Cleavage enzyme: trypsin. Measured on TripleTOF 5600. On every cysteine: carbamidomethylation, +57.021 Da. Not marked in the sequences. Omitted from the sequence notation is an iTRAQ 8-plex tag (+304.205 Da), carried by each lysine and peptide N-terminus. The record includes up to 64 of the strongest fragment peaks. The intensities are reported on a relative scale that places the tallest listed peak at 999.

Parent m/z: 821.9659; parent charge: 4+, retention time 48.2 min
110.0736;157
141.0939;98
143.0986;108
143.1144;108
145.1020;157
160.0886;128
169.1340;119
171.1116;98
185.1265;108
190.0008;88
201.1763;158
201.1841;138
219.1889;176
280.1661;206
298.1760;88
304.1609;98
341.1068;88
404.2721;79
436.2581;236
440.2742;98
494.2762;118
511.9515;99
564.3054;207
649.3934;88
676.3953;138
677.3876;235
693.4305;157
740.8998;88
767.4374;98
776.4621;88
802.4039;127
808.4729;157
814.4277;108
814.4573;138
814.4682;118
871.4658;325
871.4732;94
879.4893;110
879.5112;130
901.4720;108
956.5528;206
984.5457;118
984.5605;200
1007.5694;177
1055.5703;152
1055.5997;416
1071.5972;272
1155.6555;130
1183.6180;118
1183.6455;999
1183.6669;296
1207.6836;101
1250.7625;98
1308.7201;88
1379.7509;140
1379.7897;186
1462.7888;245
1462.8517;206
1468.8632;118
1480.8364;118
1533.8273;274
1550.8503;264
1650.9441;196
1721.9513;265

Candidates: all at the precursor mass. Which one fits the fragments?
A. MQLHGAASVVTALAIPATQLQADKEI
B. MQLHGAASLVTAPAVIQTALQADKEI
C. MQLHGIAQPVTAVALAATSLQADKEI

C
Matched b and y ions by option: 9 for A, 10 for B and 18 for C.

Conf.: high, 99%
Fragment ions:
immonium H	110.0736
internal-GI	171.1116
internal-PVT-18	280.1661
internal-PVT	298.1760
b1	436.2581
b2	564.3054
a3	649.3934
b3	677.3876
b12-18^2	767.4374
y4	808.4729
b4	814.4573
b5	871.4732
y5	879.5112
b6	984.5605
y6	1007.5694
b7	1055.5997
a8	1155.6555
b8	1183.6455
y8	1207.6836
y9	1308.7201
y10	1379.7509
b10	1379.7897
b11-18	1462.7888
b11	1480.8364
b12-18	1533.8273
b13	1650.9441
b14	1721.9513